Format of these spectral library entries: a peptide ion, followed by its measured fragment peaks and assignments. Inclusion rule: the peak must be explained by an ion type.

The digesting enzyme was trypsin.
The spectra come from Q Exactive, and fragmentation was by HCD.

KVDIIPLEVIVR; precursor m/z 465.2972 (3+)
158.0928=5% <y1-NH3+>
175.1189=50% <y1+>
185.1650=16% <int VI-CO>
200.1760=11% <a2+>
201.1236=13% <int DI-CO>
211.1434=19% <b2-NH3+>
213.1594=12% <int VI>
215.1383=5% <int LE-CO>
229.1180=16% <int DI>
243.1334=9% <int LE>
257.1599=18% <y2-NH3+>
274.1872=28% <y2+>
325.1860=8% <b3-H2O+>
328.1867=5% <int VDI>
340.1860=17% <int PLE>
342.2019=11% <int DII>
343.1990=13% <b3+>
370.2439=8% <y3-NH3+>
387.2709=48% <y3+>
428.2867=18% <a4+>
438.2727=6% <b4-H2O+>
441.2715=6% <int VDII>
446.2628=12% <b8-NH3++>
456.2817=42% <b4+>
486.3394=62% <y4+>
541.3709=34% <a5+>
551.3529=5% <b5-H2O+>
569.3644=63% <b5+>
597.3741=15% <y5-H2O+>
615.3814=100% <y5+>
638.4250=5% <a6+>
666.4216=9% <b6+>
728.4659=29% <y6+>
779.4964=6% <b7+>
825.5171=28% <y7+>
908.5388=5% <b8+>
ID confidence: 0.99

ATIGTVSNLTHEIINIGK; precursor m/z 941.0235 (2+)
129.1023=50% <y1-H2O+>
130.0862=20% <y1-NH3+>
145.0968=12% <a2+>
147.1129=29% <y1+>
155.0817=12% <b2-H2O+>
171.1127=13% <int IG>
173.0910=27% <b2+>
186.1239=55% <y2-H2O+>
187.1073=14% <y2-NH3+>
187.1441=18% <int TI-CO>
200.1395=14% <int NL-CO>
204.1343=100% <y2+>
215.1396=19% <int TI>
228.1342=26% <int NL>
254.1501=23% <int TIG-H2O>
268.1648=36% <b3-H2O+>
272.1601=22% <int TIG>
317.2186=39% <y3+>
414.2357=12% <y4-NH3+>
426.2352=31% <b5-H2O+>
431.2616=54% <y4+>
525.3049=18% <b6-H2O+>
544.3477=30% <y5+>
657.4287=22% <y6+>
786.4703=12% <y7+>
798.4398=13% <y15++>
923.5200=25% <y8+>
932.5153=11% <p-NH3++>
1024.5696=32% <y9+>
1137.6504=12% <y10+>
1224.6057=27% <b12+>
1321.7152=11% <y12-NH3+>
1337.7102=19% <b13+>
1338.7249=52% <y12+>
1450.7775=17% <b14+>
1595.8694=11% <y15+>
1596.8662=14% <y15+ M+1>
ID confidence: 0.99